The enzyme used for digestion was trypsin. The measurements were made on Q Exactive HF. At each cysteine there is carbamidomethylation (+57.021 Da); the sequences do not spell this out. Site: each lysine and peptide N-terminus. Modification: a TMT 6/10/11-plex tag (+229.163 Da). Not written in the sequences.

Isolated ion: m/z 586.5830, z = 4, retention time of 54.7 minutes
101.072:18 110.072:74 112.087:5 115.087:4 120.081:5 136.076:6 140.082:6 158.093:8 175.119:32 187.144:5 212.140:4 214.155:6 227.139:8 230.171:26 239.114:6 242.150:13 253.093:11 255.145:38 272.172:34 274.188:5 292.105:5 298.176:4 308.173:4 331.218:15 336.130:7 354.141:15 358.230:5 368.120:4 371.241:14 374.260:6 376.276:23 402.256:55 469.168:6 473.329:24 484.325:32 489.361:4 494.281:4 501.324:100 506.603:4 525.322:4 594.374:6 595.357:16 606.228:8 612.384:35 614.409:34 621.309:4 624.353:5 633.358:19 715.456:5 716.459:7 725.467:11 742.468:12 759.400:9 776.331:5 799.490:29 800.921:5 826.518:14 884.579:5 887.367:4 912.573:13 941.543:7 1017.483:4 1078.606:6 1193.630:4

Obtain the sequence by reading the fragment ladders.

A neutral mass of 2342.303 Da follows from the precursor at m/z 586.5830 with charge 4+.

We read the y series from the C-terminus, starting from water plus a proton (19.018):
y1 175.119: +156.101 = R
y2 272.172: +97.053 = P
y3 371.241: +99.069 = V
y4 484.325: +113.084 = L/I
y5 612.384: +128.059 = Q
y6 725.467: +113.083 = L/I
y7 826.518: +101.051 = T
y8 941.543: +115.025 = D
y9 1078.606: +137.063 = H
y10 1193.630: +115.024 = D
MH+ minus the last y ion: 1149.68 = an open gap

b-ion ladder, read starting at the N-terminus, from a single proton (1.007):
b1 331.218: +330.211 = T with the terminal +229.16
b2 402.256: +71.038 = A
b3 501.324: +99.068 = V
b4 614.409: +113.085 = L/I
b5 742.468: +128.059 = Q
b6 799.490: +57.022 = G
b7 912.573: +113.083 = L/I

From b 912.573, y 1193.630 and the neutral mass: 238.11 = a gap that may be H + T (this step gives no order)

Putting the steps together: TAVLQGL[238.11]DHDTLQLVPR. This is not a full sequence. Any L could be I.

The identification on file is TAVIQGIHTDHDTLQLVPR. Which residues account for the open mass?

238.11: HT, 238.107 by calculation
Peptide mass: 2342.291 Da (calculated).

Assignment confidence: 99%
Peak identities:
175.119 → y1 +R
272.172 → y2 +P
371.241 → y3 +V
484.325 → y4 +L
612.384 → y5 +Q
725.467 → y6 +L
826.518 → y7 +T
941.543 → y8 +D
1078.606 → y9 +H
1193.630 → y10 +D
331.218 → b1 +T
402.256 → b2 +A
501.324 → b3 +V
614.409 → b4 +I
742.468 → b5 +Q
799.490 → b6 +G
912.573 → b7 +I
525.322 → b8++ +H
633.358 → b10++ +TD
759.400 → b12++ +HD
506.603 → b12+++
158.093 → y1-NH3
255.145 → y2-NH3
595.357 → y5-NH3
624.353 → b10-H2O++
800.921 → b13-H2O++
374.260 → a2
473.329 → a3
884.579 → a7
214.155 → internal IQ-CO
239.114 → internal HT
242.150 → internal IQ
253.093 → internal DH
308.173 → internal GIH
336.130 → internal HTD-H2O
354.141 → internal HTD
368.120 → internal DHD
469.168 → internal TDHD
101.072 → immonium Q
110.072 → immonium H
112.087 → immonium R-NH3
230.171 → whole tag